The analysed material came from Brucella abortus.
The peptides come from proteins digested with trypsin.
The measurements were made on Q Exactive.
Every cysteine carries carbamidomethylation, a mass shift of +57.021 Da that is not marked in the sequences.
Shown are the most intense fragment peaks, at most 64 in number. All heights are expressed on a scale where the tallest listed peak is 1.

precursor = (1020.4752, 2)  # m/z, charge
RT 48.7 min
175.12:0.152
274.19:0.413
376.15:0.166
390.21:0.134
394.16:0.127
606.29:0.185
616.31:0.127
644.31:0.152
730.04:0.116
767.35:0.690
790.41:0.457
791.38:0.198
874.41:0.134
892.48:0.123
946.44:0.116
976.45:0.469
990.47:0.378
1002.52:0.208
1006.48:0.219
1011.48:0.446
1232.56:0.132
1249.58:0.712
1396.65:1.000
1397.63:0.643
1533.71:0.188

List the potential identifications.
EYTLHFNETDALSESQR, probability 0.99

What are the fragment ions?
m/z 175.12: y1
m/z 376.15: b3-H2O
m/z 390.21: y3
m/z 394.16: b3
m/z 606.29: y5
m/z 616.31: a5
m/z 644.31: b5
m/z 767.35: y13^2
m/z 790.41: y7
m/z 791.38: b6
m/z 874.41: y15^2
m/z 1006.48: y9
m/z 1011.48: p-H2O^2
m/z 1232.56: y11-NH3
m/z 1249.58: y11
m/z 1396.65: y12
m/z 1533.71: y13

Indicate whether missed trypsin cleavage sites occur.
No missed cleavages.

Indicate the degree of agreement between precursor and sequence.
The deviation from the calculated m/z of 1020.4689 is +6.2 ppm.

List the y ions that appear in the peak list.
y1, y3, y5, y7, y9, y11, y12, y13 and y15.

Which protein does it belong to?
Dihydrodipicolinate synthase family protein (BruAb2_0940, F8WJU9), residues 275 to 291.